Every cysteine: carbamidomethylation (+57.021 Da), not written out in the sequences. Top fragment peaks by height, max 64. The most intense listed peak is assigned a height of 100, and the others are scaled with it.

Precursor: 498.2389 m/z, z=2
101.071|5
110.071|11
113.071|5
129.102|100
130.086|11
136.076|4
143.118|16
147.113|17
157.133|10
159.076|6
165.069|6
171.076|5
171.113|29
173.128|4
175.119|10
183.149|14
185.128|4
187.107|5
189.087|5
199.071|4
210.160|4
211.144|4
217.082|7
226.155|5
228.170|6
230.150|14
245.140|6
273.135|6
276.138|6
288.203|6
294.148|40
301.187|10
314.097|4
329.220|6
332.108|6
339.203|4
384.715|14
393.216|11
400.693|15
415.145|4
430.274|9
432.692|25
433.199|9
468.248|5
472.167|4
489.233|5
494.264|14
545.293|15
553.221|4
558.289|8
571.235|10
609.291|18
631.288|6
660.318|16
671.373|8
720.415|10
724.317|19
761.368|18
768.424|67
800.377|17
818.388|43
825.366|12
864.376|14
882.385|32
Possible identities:
* LGTDDTVM(ox)K (very strong, 99%)
Mods: oxidation on M8
Molecular formula: C40H70N10O17S
Monoisotopic mass: 994.4641 Da
Error: -0.9 ppm
Matched intensity: 58%
Backbone bonds with an ion: 8 of 8
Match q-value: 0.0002
Protein: Secretagogin (SCGN, O76038)
Location: 48-56
Measured neutral mass: 994.463 Da
Order taken from the database: none
Peak assignments:
129.102  y1-H2O+
818.388  y8-CH4SO+
294.148  y2+
882.385  y8+
171.113  b2+
432.692  y8-H2O++
724.317  y6+
609.291  y5+
761.368  y7-CH4SO+
147.113  y1+
143.118  a2+
660.318  y6-CH4SO+
545.293  y5-CH4SO+
494.264  y4+
230.150  y2-CH4SO+
864.376  y8-H2O+
825.366  y7+
130.086  y1-NH3+
393.216  y3+
329.220  y3-CH4SO+
276.138  y2-H2O+
332.108  int(TDD)
489.233  precursor-H2O++
314.097  int(TDD-H2O)

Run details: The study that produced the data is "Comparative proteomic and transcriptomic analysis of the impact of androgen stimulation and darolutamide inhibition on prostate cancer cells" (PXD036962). The sample was prepared from Homo sapiens. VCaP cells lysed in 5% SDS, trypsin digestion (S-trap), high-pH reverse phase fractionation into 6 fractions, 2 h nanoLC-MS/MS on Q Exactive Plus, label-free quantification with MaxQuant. For digestion, trypsin was used. Fragmentation: HCD; instrument: Q Exactive Plus.